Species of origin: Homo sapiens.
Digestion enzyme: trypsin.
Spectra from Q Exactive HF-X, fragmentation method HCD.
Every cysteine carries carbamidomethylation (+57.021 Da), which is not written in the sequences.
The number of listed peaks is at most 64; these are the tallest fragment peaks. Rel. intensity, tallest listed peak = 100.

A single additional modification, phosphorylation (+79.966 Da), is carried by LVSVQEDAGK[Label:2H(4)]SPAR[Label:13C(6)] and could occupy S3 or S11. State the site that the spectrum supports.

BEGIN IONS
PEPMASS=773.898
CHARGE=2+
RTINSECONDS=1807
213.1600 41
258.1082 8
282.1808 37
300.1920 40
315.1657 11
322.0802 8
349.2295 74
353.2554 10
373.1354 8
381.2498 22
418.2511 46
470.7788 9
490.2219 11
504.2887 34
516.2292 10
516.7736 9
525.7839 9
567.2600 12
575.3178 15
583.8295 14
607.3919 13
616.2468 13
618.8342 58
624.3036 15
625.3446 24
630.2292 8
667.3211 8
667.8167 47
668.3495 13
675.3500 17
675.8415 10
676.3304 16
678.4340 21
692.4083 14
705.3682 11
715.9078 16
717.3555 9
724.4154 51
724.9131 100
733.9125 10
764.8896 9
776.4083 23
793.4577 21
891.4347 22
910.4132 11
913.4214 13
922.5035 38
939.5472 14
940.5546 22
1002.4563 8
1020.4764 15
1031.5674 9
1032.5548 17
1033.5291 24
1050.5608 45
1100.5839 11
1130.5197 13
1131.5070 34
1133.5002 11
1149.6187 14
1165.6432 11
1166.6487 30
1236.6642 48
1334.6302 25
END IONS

S11 accounts for b3+ at 300.1920, y7+ at 776.4083 and y8+ at 891.4347, which S3 cannot do. The site is S11, and the peptide is written LVSVQEDAGK[Label:2H(4)]S[Phospho]PAR[Label:13C(6)].

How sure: high
Interpreted peaks: 213.1600 = b2+; 258.1082 = int(QE); 282.1808 = b3-H2O+; 300.1920 = b3+; 315.1657 = int(SVQ); 349.2295 = y3+; 373.1354 = int(QED); 381.2498 = b4-H2O+; 418.2511 = y4-H3PO4+; 516.2292 = y4+; 525.7839 = y10-H3PO4++; 575.3178 = y11-H3PO4++; 607.3919 = y6-H3PO4+; 618.8342 = y12-H3PO4++; 624.3036 = y11++; 667.8167 = y12++; 678.4340 = y7-H3PO4+; 705.3682 = y6+; 717.3555 = y13++; 724.9131 = prec-H3PO4++; 764.8896 = prec-H2O++; 776.4083 = y7+; 793.4577 = y8-H3PO4+; 891.4347 = y8+; 922.5035 = y9-H3PO4+; 1002.4563 = y9-H2O+; 1020.4764 = y9+; 1031.5674 = b10+; 1050.5608 = y10-H3PO4+; 1100.5839 = b11-H3PO4+; 1130.5197 = y10-H2O+; 1131.5070 = y10-NH3+; 1149.6187 = y11-H3PO4+; 1236.6642 = y12-H3PO4+; 1334.6302 = y12+